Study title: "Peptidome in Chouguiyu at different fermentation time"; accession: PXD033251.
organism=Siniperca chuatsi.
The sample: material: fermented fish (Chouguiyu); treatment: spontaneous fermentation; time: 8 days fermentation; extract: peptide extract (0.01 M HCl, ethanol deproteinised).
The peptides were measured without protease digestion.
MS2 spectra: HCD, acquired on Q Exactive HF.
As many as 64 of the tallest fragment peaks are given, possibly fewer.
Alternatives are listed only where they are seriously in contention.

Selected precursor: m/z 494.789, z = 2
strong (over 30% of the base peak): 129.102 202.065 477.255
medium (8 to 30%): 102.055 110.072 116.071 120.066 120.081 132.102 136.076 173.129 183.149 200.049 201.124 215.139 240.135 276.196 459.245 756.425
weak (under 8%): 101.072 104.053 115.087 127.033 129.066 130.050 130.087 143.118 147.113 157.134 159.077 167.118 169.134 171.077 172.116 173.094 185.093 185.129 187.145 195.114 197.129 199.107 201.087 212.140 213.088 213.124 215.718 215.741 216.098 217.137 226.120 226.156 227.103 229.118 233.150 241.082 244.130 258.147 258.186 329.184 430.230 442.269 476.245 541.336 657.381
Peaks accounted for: 120.066 [y1 +T], 233.150 [y2 +L], 258.147 [b2 +KE], 329.184 [b3 +A], 442.269 [b4 +L], 541.336 [b5 +V], 756.425 [b7 +SQ], 102.055 [y1-H2O], 215.139 [y2-H2O], 430.230 [y4-H2O], 240.135 [b2-H2O], 213.124 [b4-NH3^2], 101.072 [Q immonium]
Best match: KEALVSQLT (90%)
Modifications: none
Chemical formula: C43H77N11O15
Backbone bonds with an ion: 6 of 8
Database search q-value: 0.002
Order not shown by the fragments: K1-E2, S6-Q7